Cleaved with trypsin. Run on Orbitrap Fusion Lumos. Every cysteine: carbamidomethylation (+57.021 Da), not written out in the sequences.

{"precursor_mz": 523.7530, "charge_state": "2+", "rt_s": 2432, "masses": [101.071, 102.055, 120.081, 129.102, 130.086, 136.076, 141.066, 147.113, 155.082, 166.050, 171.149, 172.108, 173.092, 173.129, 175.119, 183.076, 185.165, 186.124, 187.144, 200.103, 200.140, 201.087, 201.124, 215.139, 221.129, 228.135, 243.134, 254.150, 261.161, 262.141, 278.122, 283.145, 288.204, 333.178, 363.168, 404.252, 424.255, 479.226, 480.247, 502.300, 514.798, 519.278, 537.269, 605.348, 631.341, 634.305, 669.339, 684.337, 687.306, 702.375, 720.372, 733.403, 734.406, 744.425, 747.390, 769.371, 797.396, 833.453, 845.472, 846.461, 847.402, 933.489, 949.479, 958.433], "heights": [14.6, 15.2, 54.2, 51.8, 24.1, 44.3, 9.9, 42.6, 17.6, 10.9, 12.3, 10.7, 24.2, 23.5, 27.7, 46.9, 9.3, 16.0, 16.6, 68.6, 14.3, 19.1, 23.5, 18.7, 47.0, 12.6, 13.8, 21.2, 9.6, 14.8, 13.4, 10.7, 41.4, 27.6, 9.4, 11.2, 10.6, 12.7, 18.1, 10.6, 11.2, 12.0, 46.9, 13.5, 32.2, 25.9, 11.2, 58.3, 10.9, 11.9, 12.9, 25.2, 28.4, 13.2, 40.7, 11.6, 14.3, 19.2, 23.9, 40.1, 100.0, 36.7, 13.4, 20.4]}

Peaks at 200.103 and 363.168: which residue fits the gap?
The gap comes to 163.065. The residue that fits is tyrosine (Y), residue mass 163.063.

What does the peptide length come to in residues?
The peptide has 9 residues.

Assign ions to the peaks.
m/z 147.113: y1 +K
m/z 333.178: y3 +GE
m/z 480.247: y4 +F
m/z 537.269: y5 +G
m/z 684.337: y6 +F
m/z 847.402: y7 +Y
m/z 200.103: b2 +AQ
m/z 363.168: b3 +Y
m/z 129.102: y1-H2O
m/z 130.086: y1-NH3
m/z 958.433: y8-NH3
m/z 479.226: y8-H2O^2
m/z 183.076: b2-NH3
m/z 172.108: a2
m/z 101.071: immonium Q
m/z 102.055: immonium E
m/z 120.081: immonium F
m/z 136.076: immonium Y

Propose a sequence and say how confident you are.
{"AQYFGFGEK": "99%"}

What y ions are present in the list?
y1, y3, y4, y5, y6 and y7.